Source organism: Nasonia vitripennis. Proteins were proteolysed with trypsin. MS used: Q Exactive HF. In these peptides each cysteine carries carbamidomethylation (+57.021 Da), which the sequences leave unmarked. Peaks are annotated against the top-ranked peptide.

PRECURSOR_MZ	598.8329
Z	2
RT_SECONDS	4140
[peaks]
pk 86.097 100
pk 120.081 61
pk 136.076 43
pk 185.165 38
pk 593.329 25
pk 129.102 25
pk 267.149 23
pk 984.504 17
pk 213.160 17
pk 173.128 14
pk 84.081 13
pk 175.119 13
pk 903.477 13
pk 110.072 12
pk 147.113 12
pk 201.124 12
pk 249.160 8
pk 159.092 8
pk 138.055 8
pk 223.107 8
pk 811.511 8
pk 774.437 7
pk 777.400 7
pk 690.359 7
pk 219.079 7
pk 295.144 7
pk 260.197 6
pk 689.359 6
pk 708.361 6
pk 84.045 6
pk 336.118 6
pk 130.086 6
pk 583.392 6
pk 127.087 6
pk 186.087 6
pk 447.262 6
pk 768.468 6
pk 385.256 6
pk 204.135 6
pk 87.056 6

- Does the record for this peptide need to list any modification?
  No.

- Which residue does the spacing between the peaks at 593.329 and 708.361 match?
  The peaks are 115.032 apart, matching aspartate (D) with residue mass 115.027.

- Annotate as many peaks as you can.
  84.081 (imm. K-NH3), 86.097 (imm. L/I), 120.081 (imm. F), 129.102 (y1-H2O), 130.086 (y1-NH3), 136.076 (imm. Y), 147.113 (y1), 185.165 (a2), 213.160 (b2), 593.329 (y5), 708.361 (y6), 903.477 (b8), 984.504 (y8)

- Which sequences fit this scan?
  IVYLDPTTFK (prob. 99%)

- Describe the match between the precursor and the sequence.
  The error is +2.0 ppm relative to the theoretical m/z of 598.8317.